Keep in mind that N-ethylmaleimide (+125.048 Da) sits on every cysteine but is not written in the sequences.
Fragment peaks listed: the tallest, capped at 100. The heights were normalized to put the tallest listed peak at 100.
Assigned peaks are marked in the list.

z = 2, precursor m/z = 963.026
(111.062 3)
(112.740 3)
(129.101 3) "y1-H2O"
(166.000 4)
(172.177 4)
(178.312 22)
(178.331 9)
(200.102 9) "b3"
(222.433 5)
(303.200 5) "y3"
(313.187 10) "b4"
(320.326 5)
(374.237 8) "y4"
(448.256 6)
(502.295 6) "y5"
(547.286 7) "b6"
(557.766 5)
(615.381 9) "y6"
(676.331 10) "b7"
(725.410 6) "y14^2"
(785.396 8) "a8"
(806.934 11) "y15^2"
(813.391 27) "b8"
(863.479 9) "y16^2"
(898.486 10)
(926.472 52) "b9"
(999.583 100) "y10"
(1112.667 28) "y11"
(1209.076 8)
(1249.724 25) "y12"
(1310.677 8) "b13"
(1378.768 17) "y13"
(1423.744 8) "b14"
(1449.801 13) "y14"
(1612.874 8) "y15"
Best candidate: GAALYAEHLPTSVLQAGVK
Confidence: near certain, 99%
Monoisotopic mass: 1924.0418 Da | Explained intensity: 82% | Backbone bonds with an ion: 11 of 18 | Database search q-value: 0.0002

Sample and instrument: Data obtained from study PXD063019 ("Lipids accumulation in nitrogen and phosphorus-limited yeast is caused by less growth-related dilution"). The study covers Yarrowia lipolytica and Rhodotorula toruloides. Digestion was done with trypsin. Fragmentation: HCD.